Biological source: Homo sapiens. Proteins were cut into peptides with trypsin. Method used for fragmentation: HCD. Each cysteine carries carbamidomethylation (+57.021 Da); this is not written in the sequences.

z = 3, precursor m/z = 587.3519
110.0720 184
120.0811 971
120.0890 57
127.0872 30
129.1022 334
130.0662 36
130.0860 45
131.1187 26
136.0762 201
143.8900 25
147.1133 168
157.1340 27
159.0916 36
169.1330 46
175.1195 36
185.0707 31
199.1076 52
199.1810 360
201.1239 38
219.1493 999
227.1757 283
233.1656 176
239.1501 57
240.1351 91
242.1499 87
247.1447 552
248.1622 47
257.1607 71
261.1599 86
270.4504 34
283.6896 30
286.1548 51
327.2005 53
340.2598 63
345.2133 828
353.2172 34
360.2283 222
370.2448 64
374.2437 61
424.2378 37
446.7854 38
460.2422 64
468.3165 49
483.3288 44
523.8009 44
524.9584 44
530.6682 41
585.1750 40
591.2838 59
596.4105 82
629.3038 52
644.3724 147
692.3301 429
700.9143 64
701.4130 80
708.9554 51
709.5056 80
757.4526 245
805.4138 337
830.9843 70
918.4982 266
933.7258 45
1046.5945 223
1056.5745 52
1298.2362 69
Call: VFLLLQKLLTMDPTK
Estimated probability: 99%
Elemental formula: C83H142N18O21S
Calculated monoisotopic mass: 1759.0318 Da
Error: +1.2 ppm
Matched intensity: 82%
Cleavages seen: 13 of 14
Protein match: Cyclin-dependent kinase 19 (CDK19, Q9BWU1)
Position in protein: 308-322
Residues the ladder does not order: L5-Q6
Identified fragments: y1 147.11, y2 248.16, y3 345.21, y4 460.24, y5 591.28, y6 692.33, y7 805.41, y8 918.50, y9 1046.59, y9²⁺ 523.80, y11²⁺ 644.37, y12²⁺ 700.91, y13²⁺ 757.45, y14²⁺ 830.98, b2 247.14, b3 360.23, y1-H2O 129.10, y1-NH3 130.09, y3-H2O 327.20, a2 219.15, internal PT 199.11, internal LL-CO 199.18, internal LL 227.18, internal FL-CO 233.17, internal LQ 242.15, internal QK 257.16, internal FL 261.16, internal LLL 340.26, internal LQK 370.24, internal FLL 374.24, internal LLLQ 468.32, internal LLQK 483.33, imm. F 120.08, y12²⁺ iso1 701.41